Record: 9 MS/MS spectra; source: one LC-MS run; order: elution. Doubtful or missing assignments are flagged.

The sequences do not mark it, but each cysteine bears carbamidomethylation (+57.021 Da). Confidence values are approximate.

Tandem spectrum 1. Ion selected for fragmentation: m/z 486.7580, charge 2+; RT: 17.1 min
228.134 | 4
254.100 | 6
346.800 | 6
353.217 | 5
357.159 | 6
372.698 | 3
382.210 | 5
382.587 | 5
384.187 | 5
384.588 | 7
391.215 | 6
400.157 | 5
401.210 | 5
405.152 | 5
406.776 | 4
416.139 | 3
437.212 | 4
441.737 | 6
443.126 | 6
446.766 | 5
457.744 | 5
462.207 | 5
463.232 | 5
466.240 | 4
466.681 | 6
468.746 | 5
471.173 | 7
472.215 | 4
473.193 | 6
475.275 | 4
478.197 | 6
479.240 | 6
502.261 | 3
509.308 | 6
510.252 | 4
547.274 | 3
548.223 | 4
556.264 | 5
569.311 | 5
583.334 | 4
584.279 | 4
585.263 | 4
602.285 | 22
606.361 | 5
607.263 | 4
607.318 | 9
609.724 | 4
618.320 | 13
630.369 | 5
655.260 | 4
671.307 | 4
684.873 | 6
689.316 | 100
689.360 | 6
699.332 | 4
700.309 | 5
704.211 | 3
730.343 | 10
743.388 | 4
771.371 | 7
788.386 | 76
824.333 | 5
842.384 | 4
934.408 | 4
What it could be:
1. ALVSNSPER 85%
From protein: Para-aminobenzoate synthetase component I (CCNA_03048, A0A0H3CAL9)
Residues: 318-326
Taxon: Caulobacter vibrioides
Order not fixed by the main ion series: A1-L2, N5-S6, P7-R9
Matched peaks: 353.217 [b4-H2O]; 384.187 [y3-NH3]; 401.210 [y3]; 584.279 [y5-H2O]; 585.263 [y5-NH3]; 602.285 [y5]; 671.307 [y6-H2O]; 689.316 [y6]; 771.371 [y7-NH3]; 788.386 [y7]

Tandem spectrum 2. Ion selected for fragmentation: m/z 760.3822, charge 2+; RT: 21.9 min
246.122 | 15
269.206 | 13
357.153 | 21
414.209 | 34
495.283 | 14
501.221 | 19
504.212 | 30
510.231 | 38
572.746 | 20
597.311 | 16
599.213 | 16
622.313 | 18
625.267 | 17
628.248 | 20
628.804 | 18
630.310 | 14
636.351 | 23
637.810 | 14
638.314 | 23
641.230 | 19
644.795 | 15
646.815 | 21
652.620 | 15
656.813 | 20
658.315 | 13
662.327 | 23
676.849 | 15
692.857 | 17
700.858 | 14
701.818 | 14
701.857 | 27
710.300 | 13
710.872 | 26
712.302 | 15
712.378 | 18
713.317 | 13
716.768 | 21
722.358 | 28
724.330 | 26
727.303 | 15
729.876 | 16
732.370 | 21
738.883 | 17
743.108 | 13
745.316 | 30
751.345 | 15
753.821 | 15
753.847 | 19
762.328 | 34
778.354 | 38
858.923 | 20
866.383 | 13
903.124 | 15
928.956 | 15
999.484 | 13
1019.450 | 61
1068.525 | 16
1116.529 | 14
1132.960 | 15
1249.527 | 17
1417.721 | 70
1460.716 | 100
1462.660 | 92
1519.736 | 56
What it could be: unidentified

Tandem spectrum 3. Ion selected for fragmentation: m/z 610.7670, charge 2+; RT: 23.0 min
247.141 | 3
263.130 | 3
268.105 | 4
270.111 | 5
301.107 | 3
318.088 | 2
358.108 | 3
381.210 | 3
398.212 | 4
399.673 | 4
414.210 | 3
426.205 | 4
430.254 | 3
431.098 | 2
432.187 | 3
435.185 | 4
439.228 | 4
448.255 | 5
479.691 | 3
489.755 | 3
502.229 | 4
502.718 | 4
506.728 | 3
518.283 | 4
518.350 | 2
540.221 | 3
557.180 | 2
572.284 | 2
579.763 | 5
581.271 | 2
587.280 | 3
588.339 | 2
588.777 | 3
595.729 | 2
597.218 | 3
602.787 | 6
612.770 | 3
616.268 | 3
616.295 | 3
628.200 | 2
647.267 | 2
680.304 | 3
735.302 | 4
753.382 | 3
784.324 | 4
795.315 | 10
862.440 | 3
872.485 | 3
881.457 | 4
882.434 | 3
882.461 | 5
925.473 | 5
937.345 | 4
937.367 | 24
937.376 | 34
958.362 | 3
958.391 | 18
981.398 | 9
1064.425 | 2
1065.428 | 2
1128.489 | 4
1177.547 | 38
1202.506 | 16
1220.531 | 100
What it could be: unknown

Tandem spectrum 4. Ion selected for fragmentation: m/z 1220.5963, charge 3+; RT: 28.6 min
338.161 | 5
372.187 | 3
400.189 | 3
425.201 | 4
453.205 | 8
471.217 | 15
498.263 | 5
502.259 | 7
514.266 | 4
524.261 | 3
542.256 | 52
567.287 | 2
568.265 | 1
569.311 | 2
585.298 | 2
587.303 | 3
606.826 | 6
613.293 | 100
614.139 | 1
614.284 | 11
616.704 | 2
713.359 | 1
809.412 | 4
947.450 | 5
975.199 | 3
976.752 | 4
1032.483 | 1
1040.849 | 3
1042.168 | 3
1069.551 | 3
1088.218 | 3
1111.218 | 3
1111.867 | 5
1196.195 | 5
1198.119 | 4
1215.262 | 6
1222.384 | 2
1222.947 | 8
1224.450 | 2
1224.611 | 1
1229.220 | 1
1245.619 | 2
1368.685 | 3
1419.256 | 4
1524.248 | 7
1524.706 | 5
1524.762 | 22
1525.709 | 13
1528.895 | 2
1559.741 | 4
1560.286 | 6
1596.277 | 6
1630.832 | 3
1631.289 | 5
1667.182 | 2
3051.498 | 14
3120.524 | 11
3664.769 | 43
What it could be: no reliable match

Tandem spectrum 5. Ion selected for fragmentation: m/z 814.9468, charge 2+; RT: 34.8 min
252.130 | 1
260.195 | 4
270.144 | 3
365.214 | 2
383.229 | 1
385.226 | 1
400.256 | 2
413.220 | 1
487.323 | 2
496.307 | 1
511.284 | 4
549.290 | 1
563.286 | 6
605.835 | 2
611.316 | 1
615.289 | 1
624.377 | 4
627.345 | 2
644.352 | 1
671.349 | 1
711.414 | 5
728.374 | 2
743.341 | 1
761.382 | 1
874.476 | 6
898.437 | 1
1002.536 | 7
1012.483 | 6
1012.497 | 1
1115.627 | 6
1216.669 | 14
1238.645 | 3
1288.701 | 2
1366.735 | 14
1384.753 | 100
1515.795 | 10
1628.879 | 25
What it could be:
1. MIPADSTALDLAVRR 40%
Matched peaks: 385.226 [a4]; 413.220 [b4]; 615.289 [b6]; 644.352 [y12++]; 711.414 [y6-H2O]; 1216.669 [y11]; 1366.735 [y13-H2O]; 1384.753 [y13]; 1628.879 [precursor]

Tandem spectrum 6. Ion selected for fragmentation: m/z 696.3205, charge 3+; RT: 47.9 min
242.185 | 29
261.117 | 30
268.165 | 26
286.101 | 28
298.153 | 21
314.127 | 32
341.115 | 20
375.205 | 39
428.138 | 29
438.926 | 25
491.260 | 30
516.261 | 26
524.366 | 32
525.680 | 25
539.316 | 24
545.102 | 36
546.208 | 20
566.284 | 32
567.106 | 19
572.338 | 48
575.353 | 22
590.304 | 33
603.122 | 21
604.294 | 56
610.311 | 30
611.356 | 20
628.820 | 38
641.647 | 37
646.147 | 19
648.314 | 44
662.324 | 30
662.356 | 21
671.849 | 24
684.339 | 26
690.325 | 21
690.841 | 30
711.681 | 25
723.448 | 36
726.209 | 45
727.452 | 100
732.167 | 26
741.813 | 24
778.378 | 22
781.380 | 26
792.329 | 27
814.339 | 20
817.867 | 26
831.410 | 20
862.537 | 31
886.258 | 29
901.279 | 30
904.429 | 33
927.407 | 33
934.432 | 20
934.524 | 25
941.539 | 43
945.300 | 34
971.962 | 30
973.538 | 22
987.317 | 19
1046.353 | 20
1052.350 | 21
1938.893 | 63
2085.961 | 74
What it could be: unassigned

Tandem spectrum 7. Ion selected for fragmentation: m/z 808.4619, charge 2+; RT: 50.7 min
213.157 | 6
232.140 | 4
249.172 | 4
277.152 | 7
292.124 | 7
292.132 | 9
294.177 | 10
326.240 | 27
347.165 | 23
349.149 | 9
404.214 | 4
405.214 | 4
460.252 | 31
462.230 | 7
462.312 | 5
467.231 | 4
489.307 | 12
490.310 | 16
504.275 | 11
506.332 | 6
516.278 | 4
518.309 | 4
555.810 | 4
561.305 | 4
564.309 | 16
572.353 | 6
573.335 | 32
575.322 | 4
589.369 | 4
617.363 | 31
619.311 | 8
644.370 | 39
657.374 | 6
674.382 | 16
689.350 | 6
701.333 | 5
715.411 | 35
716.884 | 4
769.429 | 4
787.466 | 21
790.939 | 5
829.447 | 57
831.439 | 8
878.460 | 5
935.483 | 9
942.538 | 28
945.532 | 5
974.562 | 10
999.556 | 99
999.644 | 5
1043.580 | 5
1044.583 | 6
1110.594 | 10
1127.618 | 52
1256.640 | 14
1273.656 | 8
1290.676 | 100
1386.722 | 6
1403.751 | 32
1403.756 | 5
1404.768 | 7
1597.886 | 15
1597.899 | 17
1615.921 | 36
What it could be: no reliable match

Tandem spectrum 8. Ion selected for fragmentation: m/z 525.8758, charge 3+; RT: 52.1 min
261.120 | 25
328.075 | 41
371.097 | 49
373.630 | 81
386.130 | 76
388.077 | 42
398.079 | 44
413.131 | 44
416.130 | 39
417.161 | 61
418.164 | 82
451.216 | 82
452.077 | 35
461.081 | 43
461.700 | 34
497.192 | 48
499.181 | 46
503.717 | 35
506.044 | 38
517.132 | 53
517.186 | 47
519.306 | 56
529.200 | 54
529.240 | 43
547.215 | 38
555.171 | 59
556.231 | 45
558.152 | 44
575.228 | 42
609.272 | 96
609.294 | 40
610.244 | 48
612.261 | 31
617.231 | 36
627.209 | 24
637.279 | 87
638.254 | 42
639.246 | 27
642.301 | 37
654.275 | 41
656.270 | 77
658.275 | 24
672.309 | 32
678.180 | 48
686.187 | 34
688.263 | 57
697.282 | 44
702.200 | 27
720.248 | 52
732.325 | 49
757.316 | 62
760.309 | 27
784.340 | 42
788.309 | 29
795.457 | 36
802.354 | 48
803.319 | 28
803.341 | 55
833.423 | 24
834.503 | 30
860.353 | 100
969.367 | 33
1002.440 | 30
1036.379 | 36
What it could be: not identified

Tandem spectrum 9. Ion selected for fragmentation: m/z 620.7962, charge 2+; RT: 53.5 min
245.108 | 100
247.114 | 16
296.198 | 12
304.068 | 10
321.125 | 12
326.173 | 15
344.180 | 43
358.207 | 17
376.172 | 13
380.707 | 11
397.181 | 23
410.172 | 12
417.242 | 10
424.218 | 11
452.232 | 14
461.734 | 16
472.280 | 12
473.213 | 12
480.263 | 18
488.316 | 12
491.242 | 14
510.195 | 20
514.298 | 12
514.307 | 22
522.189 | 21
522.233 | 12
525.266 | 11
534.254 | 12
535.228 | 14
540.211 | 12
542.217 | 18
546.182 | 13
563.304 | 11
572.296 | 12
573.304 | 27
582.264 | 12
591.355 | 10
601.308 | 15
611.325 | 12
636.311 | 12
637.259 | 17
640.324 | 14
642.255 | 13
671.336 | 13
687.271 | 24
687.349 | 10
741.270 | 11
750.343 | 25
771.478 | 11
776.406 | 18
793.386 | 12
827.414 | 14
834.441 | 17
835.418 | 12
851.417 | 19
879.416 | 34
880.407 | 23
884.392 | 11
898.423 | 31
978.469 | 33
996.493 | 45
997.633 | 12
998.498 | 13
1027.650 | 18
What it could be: unidentified

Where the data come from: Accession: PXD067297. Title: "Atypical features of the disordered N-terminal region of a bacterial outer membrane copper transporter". This sample is of Caulobacter vibrioides NA1000 origin. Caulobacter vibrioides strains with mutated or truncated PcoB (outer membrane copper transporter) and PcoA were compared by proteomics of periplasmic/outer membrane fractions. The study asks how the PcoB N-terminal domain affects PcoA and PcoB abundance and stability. Sample conditions: strain: NA1000; medium: PYE. Proteolytic enzyme: trypsin. Recorded on timsTOF Pro.